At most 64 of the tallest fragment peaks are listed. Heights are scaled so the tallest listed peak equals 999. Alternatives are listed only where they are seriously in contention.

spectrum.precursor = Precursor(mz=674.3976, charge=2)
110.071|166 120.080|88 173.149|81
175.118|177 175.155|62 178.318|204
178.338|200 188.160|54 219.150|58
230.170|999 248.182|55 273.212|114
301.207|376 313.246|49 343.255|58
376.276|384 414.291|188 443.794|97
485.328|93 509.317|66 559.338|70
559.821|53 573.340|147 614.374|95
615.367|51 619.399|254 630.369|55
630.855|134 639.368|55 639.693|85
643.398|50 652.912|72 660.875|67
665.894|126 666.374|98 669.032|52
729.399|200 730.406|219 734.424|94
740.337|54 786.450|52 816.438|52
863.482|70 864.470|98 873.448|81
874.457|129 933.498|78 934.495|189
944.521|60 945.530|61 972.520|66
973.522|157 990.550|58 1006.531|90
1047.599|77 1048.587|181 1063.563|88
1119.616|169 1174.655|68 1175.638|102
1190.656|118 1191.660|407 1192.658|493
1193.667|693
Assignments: 376.28 y1 | 619.40 y4 | 734.42 y5 | 934.50 y7 | 1047.60 y8 | 301.21 b1 | 414.29 b2 | 485.33 b3 | 614.37 b4 | 729.40 b5 | 816.44 b6 | 873.45 b7 | 972.52 b8 | 273.21 a1 | 944.52 a8 | 665.89 parent-NH3^2+ | 230.17 whole tag | 945.53 a8 M+1
Match: (+229.16)-ALAEN(+0.98)SGVK(+229.16)
How sure: 99%
Not ruled out: none found
Mods: a TMT 6/10/11-plex tag on the N-terminus, deamidation on N5 and a TMT 6/10/11-plex tag on K9 | Molecular formula: C53[13C]8H104N12[15N]2O19 | Monoisotopic mass: 1346.7811 Da | Precursor mass error: -0.4 ppm | Share of listed intensity explained: 38% | Bonds covered: 8 of 8 | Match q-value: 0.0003 | From protein: T-complex protein 1 subunit theta (CCT8, P50990) | Position in protein: 451-459 | Organism: Homo sapiens | Neutral mass: 1346.781 Da | Residues whose order the peaks leave open: none

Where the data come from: Source organism: Homo sapiens. Experimental condition: material: cultured cells. Digested with trypsin. Mass spectrometer: Orbitrap Fusion Lumos. Fragmentation method: HCD.